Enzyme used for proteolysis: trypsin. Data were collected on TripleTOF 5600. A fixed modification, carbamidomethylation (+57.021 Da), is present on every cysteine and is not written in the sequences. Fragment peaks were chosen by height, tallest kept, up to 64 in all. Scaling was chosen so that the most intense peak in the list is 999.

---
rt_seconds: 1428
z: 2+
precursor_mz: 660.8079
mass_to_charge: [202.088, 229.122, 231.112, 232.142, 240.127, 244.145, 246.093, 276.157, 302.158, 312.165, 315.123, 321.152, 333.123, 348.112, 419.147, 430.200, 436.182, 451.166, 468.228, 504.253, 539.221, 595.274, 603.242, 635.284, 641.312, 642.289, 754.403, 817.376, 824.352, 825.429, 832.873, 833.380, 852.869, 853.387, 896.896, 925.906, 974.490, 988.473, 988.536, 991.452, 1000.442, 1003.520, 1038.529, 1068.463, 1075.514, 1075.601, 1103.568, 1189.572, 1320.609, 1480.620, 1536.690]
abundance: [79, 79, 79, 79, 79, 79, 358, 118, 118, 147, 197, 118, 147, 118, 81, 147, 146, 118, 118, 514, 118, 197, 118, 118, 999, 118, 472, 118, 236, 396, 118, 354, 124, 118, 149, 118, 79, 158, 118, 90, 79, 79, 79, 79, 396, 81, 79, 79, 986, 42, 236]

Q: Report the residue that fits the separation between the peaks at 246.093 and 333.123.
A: For a gap of 87.030, the match is serine (S), with residue mass 87.032.

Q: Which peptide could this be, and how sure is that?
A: MNSYAIHGSGAGR
Estimated probability: 99%

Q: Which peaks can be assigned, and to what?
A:
- 232.142: y2
- 504.253: y6
- 641.312: y7
- 754.403: y8
- 825.429: y9
- 1075.514: y11
- 1189.572: y12
- 246.093: b2
- 333.123: b3
- 817.376: b7
- 430.200: y5-NH3
- 1000.442: b10-H2O
- 1320.609: prec
- 436.182: internal NSYA

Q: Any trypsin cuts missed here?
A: No.

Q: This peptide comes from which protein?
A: Chromosome 4 open reading frame 33 (LOC110497198, A0A8C7P6W8), residues 161 to 173; number of other genes with the same peptide: 1.